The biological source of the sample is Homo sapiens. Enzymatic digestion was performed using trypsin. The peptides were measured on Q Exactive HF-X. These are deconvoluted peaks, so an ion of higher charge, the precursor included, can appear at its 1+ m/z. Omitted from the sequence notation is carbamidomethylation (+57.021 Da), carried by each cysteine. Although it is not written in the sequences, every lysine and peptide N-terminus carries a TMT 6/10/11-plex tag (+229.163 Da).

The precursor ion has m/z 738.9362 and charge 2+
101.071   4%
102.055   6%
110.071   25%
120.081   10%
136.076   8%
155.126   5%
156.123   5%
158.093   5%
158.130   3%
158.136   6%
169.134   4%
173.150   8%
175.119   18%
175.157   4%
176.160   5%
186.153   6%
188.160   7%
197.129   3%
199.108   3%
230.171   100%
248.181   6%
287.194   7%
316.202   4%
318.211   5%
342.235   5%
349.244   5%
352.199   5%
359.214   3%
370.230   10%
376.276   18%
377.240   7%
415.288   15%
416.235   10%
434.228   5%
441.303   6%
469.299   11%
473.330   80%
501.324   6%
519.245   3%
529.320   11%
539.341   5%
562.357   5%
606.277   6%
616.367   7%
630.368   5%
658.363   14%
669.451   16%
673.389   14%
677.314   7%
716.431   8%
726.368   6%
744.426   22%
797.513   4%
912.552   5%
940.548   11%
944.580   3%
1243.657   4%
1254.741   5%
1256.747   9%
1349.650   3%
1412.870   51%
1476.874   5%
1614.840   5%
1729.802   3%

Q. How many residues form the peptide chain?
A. 10 residues long.

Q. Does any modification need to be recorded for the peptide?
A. Yes, it bears oxidation on M2.

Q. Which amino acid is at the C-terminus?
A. Lysine [K].

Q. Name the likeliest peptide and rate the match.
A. GM(+15.99)VFGAPVPK, very strong, 99%

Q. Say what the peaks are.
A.
m/z 230.171: intact tag
m/z 473.330: y2
m/z 744.426: b6-CH4SO
m/z 376.276: y1
m/z 669.451: y4
m/z 673.389: b5-CH4SO
m/z 469.299: b3-CH4SO
m/z 940.548: b8-CH4SO
m/z 120.081: immonium F
m/z 370.230: b2-CH4SO
m/z 616.367: b4-CH4SO
m/z 287.194: b1
m/z 434.228: b2
m/z 1476.874: precursor
m/z 797.513: y6
m/z 944.580: y7

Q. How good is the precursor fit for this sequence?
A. Theory gives m/z 738.9361; the error is then +0.2 ppm.

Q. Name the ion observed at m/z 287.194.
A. m/z 287.194, ion b1, the first residue (G), charge 1+.

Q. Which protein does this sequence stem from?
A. Structural maintenance of chromosomes flexible hinge domain-containing protein 1 (SMCHD1, A6NHR9), residues 1888 to 1897.